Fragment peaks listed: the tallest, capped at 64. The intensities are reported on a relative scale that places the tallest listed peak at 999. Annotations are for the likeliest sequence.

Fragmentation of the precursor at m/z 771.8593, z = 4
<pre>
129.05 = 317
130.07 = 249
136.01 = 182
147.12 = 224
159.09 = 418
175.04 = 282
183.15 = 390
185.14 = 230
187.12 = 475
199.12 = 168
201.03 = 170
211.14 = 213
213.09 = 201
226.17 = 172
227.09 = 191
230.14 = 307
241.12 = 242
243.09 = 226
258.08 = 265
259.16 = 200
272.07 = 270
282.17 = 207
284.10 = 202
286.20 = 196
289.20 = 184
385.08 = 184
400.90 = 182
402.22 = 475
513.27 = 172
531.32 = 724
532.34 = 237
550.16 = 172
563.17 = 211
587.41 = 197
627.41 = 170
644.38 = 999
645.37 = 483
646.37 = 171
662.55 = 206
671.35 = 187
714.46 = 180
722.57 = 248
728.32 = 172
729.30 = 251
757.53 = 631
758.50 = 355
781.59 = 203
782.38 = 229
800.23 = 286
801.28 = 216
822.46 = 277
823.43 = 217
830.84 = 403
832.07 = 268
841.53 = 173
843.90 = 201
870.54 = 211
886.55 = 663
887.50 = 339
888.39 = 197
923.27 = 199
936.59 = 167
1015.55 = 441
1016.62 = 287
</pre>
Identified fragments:
159.09,a2
175.04,y1
187.12,b2
286.20,b3
289.20,y2
402.22,y3
513.27,y4-H2O or b9^2
531.32,y4
532.34,y4 isotope
550.16,b5-NH3
644.38,y5
645.37,y5 isotope
671.35,b12^2
757.53,y6
758.50,y6 isotope
830.84,b15^2
870.54,b16-H2O^2
886.55,y7
887.50,y7 isotope
1015.55,y8
1016.62,y8 isotope
What it could be:
- SVVNS[Phospho]PHHSTQSDTCPLAQEEILEINR (0.55)
- SVVNSPHHSTQS[Phospho]DTCPLAQEEILEINR (0.20)
- SVVNSPHHST[Phospho]QSDTCPLAQEEILEINR (0.10)
- SVVNSPHHS[Phospho]TQSDTCPLAQEEILEINR (0.05)
Localization is not certain.

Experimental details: In terms of species, the sample is from Mus musculus. Note that the instrument was Orbitrap Fusion Lumos. Fragment tolerance: 0.5 m/z.